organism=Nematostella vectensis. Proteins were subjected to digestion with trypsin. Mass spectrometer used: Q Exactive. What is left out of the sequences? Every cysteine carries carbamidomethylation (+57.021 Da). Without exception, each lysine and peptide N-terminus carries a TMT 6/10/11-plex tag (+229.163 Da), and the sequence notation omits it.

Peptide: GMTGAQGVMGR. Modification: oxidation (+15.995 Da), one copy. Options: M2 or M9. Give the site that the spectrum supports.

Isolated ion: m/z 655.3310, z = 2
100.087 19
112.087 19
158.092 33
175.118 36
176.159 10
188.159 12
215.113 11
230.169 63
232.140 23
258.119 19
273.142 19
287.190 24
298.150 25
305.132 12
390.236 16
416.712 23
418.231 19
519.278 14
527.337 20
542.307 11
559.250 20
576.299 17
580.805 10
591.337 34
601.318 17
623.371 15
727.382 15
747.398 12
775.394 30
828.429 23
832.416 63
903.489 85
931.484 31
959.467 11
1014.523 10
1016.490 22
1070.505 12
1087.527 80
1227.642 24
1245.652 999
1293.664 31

The modification lies on M9, hence GMTGAQGVM(ox)GR. The assignment to M9 agrees with b2 at 418.231, b7 at 832.416 and b8 at 931.484, while the assignment to M2 does not.

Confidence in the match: 0.99
Fragment ions: 112.087 [imm(R-NH3)] | 158.092 [y1-NH3] | 175.118 [y1] | 215.113 [y2-NH3] | 230.169 [intact tag] | 232.140 [y2] | 287.190 [b1] | 390.236 [a2] | 418.231 [b2] | 519.278 [b3] | 576.299 [b4] | 727.382 [y8-CH4SO] | 747.398 [a6] | 775.394 [b6] | 828.429 [y9-CH4SO] | 832.416 [b7] | 903.489 [a8] | 931.484 [b8] | 959.467 [y10-CH4SO] | 1014.523 [b9-CH4SO]